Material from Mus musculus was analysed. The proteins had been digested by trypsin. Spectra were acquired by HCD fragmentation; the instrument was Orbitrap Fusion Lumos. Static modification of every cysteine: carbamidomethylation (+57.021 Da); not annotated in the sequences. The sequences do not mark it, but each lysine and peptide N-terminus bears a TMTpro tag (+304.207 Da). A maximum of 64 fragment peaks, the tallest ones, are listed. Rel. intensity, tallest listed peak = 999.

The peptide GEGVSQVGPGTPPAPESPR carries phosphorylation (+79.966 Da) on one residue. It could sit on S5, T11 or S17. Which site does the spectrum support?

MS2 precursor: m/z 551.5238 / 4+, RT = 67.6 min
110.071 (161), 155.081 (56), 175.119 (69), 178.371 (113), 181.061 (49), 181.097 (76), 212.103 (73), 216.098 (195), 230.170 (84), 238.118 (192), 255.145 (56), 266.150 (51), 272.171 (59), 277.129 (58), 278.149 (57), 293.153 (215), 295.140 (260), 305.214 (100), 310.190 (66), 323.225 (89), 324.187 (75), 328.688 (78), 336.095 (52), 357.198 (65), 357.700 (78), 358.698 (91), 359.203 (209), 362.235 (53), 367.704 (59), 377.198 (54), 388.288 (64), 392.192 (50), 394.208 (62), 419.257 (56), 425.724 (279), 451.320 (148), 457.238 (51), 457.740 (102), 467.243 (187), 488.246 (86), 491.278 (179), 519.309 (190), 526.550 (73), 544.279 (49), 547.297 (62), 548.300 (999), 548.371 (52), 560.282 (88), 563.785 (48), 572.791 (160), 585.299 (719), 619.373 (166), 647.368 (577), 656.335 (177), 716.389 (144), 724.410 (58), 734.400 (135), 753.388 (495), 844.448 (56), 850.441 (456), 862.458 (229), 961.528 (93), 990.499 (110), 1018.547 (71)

b5 at 734.400, b6 at 862.458 and b7 at 961.528 can be matched with the modification on T11, but not with it on S5. T11 accounts for y5 at 585.299, y7 at 753.388 and y8 at 850.441, which S17 cannot do. GEGVSQVGPGT[Phospho]PPAPESPR, with T11 as the site.

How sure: near certain
Annotated peaks: 155.081 is int GP, 175.119 is y1, 212.103 is int GPG, 216.098 is int SQ, 255.145 is y2-NH3, 266.150 is int PPA, 272.171 is y2, 293.153 is y5++, 305.214 is whole tag, 336.095 is int PGT[Phospho], 359.203 is y3, 362.235 is b1, 377.198 is y7++, 425.724 is y8++, 467.243 is y9-H3PO4++, 488.246 is y4, 491.278 is b2, 544.279 is y11-H3PO4++, 548.300 is b3, 572.791 is y12-H3PO4++, 585.299 is y5, 619.373 is a4, 647.368 is b4, 656.335 is y6, 716.389 is b5-H2O, 734.400 is b5, 753.388 is y7, 844.448 is b6-H2O, 850.441 is y8, 862.458 is b6, 961.528 is b7, 990.499 is y10-H3PO4, 1018.547 is b8